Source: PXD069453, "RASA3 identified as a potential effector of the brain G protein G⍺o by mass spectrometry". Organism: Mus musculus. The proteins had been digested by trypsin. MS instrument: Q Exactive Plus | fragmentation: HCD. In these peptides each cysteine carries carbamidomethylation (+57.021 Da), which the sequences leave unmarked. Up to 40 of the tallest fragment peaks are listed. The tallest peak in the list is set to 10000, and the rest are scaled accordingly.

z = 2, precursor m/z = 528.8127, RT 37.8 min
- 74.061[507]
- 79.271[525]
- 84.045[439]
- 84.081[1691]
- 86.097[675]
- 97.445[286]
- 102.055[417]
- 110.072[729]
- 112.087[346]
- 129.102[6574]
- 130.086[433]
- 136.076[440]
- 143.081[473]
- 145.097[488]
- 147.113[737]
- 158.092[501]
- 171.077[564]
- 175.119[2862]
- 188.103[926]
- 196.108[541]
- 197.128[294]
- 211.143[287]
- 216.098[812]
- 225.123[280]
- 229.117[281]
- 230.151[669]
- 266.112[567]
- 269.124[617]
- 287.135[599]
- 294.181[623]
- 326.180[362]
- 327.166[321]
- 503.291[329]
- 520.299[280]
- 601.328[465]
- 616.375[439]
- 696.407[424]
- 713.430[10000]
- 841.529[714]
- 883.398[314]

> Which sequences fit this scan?
NTKPLLQSR - confident

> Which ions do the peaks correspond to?
mz,ion
74.061,imm T
84.045,imm Q-NH3
84.081,imm K-NH3
86.097,imm L/I
112.087,imm R-NH3
158.092,y1-NH3
175.119,y1
188.103,a2
211.143,internal PL
216.098,b2
230.151,internal TK
326.180,b3-H2O
327.166,b3-NH3
503.291,y4
520.299,parent-NH3^2
616.375,y5
696.407,y6-NH3
713.430,y6
841.529,y7

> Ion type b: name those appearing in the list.
b2.

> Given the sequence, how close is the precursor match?
The calculated m/z comes out at 528.8116, for an error of +2.0 ppm.

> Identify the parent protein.
AP-3 complex subunit beta-1 (Ap3b1, Q9Z1T1), residues 304 to 312; the same sequence is also encoded elsewhere (other genes: 1).

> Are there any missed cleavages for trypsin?
Missed cleavages: none.